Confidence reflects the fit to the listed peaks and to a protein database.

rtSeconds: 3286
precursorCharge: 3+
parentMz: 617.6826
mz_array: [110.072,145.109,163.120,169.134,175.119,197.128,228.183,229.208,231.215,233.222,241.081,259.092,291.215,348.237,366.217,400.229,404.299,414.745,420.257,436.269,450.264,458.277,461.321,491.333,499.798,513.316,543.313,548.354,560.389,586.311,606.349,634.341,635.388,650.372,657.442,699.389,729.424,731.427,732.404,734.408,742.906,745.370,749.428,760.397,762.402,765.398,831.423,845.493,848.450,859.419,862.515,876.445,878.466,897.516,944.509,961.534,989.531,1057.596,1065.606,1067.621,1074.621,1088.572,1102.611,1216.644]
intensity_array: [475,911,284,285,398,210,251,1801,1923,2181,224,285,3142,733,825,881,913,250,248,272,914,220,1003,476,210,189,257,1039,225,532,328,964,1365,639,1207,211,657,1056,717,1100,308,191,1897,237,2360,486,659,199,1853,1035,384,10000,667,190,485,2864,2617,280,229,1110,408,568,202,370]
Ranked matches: {"[+144.1021]-RFGEQNLLNSGSLK[+144.1021]": 0.99}
Modifications: an iTRAQ 4-plex tag on the N-terminus and an iTRAQ 4-plex tag on K14; Calculated mass: 1850.0254 Da; Precursor error: +0.3 ppm; Intensity explained: 63%; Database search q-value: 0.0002; Residues whose order the peaks leave open: R1-E4
Peak labels:
145.109: intact tag
291.215: y1
366.217: y6-H2O(2+)
404.299: y2
491.333: y3
548.354: y4
606.349: a4
634.341: b4
635.388: y5
731.427: y6-H2O
732.404: y6-NH3
734.408: a5
745.370: b5-NH3
749.428: y6
762.402: b5
845.493: y7-NH3
848.450: a6
859.419: b6-NH3
862.515: y7
876.445: b6
961.534: a7
989.531: b7
1074.621: a8
1102.611: b8
1216.644: b9

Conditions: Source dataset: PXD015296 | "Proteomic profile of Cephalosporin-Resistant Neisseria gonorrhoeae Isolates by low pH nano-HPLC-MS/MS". This one is from Neisseria gonorrhoeae. enzyme=trypsin. Acquisition instrument: Q Exactive.